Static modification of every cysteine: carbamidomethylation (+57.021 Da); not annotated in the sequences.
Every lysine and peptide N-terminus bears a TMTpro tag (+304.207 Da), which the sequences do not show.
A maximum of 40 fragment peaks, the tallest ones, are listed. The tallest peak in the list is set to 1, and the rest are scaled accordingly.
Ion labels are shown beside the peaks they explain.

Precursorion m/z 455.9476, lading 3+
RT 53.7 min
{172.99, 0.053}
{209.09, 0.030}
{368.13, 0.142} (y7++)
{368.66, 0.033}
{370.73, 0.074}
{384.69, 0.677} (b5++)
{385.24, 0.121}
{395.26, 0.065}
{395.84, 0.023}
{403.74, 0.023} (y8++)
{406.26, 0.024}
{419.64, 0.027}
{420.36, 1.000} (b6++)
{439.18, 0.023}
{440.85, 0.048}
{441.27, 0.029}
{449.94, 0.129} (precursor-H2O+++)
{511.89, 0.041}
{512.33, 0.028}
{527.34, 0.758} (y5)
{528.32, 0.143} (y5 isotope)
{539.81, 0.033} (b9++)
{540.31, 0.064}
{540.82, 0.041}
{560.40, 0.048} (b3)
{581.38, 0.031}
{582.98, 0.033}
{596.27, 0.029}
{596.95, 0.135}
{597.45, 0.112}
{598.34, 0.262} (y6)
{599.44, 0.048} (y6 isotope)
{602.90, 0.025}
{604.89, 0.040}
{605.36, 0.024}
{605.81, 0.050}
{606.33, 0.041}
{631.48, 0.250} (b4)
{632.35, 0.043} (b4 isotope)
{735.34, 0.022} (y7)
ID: LAAAHAPAALR
Chance of being right: 0.99
Modified residues: only the fixed ones
Monoisotopic mass: 1364.8213 Da
Error: -0.2 ppm
Protein match: L-fuco-beta-pyranose dehydrogenase (KY5_1356c, A0A291Q4I1)
Position in protein: 238-248
Measured neutral mass: 1364.821 Da

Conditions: Organism: Streptomyces formicae. Digestion of the proteins employed trypsin. Mass spectrometer Orbitrap Eclipse, fragmentation CID. MS2 resolution: low (0.5 m/z tolerance).